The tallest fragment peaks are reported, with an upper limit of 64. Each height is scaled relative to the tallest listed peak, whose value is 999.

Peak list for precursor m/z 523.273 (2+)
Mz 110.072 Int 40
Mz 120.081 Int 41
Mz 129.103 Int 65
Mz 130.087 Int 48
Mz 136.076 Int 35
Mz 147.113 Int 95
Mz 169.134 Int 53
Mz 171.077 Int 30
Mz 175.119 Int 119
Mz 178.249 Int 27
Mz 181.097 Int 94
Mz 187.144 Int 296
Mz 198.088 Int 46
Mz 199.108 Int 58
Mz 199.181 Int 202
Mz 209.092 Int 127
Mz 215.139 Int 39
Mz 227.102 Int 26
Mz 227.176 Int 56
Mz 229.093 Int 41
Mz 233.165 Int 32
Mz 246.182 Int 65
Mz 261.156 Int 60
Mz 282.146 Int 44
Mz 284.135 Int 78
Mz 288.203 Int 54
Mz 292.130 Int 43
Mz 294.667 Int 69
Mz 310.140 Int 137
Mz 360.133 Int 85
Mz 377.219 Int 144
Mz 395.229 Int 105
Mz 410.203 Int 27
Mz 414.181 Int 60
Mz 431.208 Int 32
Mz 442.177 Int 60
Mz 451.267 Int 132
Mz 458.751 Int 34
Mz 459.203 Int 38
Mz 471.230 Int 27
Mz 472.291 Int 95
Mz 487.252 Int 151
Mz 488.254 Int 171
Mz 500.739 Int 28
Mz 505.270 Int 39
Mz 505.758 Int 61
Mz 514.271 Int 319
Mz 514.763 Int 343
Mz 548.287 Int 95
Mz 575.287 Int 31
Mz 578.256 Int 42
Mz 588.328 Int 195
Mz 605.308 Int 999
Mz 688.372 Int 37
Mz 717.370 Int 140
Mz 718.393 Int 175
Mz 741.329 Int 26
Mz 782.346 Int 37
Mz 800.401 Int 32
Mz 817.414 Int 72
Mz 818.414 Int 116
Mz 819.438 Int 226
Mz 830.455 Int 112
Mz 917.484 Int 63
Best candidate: EPTIGGNMVK (99%)
Monoisotopic mass: 1044.5274 Da
Explained intensity: 53%
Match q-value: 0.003
Precursor neutral mass: 1044.531 Da
Labelled peaks:
- y1, 147.113
- y2, 246.182
- y3, 377.219
- y5, 548.287
- y6, 605.308
- y7, 718.393
- y8, 819.438
- y9^2, 458.751
- b2, 227.102
- y1-H2O, 129.103
- y1-NH3, 130.087
- b2-H2O, 209.092
- b3-H2O, 310.140
- b8-H2O, 782.346
- a2, 199.108
- precursor-H2O^2, 514.271
- precursor-NH3^2, 514.763
- internal TI-CO, 187.144
- internal TI, 215.139
- internal GGN, 229.093
- internal GGNM, 360.133
Likely co-fragmented peptide: QSLEHYLR (2+), giving y1 175.119, y2 288.203, y3 451.267, y4 588.328, y5 717.370, y6 830.455, y7 917.484

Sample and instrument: The analysed material came from Moorella thermoacetica ATCC 39073. The sample: strain: ATCC 39073. The peptides result from digestion with trypsin. Spectra were acquired by HCD fragmentation; the instrument was Orbitrap Fusion Lumos.